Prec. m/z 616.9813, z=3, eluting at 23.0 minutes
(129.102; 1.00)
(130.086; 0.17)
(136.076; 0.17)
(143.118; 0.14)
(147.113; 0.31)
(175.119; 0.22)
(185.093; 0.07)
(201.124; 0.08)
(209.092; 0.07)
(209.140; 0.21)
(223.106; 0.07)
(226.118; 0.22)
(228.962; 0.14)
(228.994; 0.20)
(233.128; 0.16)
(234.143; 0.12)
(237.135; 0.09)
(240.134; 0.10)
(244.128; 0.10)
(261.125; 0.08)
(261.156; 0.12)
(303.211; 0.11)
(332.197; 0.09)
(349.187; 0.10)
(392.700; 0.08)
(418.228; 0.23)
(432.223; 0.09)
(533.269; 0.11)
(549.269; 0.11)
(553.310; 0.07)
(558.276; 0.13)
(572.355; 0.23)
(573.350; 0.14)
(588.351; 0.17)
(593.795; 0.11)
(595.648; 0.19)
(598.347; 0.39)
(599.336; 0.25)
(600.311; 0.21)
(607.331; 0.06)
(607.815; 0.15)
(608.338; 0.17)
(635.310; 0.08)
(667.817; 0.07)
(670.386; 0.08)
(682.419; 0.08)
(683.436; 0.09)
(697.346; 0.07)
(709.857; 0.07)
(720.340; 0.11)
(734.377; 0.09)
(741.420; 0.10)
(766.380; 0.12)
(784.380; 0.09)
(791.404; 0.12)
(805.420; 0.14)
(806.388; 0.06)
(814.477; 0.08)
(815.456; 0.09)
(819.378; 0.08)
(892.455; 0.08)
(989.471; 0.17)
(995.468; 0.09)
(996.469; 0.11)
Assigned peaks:
- y1, 147.11
- y2, 261.16
- y3, 332.20
- y7, 734.38
- y8, 805.42
- y10 2+, 533.27
- b5, 600.31
- b6 2+, 349.19
- b7, 784.38
- b7 2+, 392.70
- b10 2+, 558.28
- b11 2+, 593.80
- y1-H2O, 129.10
- y1-NH3, 130.09
- y2-NH3, 244.13
- y7-CH4SO, 670.39
- y8-CH4SO, 741.42
- b7-H2O, 766.38
- b8-H2O 2+, 432.22
- b10-H2O 2+, 549.27
- parent-CH4SO 3+, 595.65
- imm(Y), 136.08
Peptide candidates:
- ADREKPSPYAAM[Oxidation]LAANK, 99%
Mods: oxidation on M12
Formula: C79H129N23O26S
Monoisotopic mass: 1847.9200 Da
Bond coverage: 9 of 16
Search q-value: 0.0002
Order not fixed by the main ion series: A1-K5, P8-Y9, M12-A14

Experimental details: Recorded for this sample: organism: Metallosphaera javensis; material: whole cells; treatment: none (host monoculture). The proteins were cleaved with trypsin. Instrument = Orbitrap Exploris 480; fragmentation = HCD.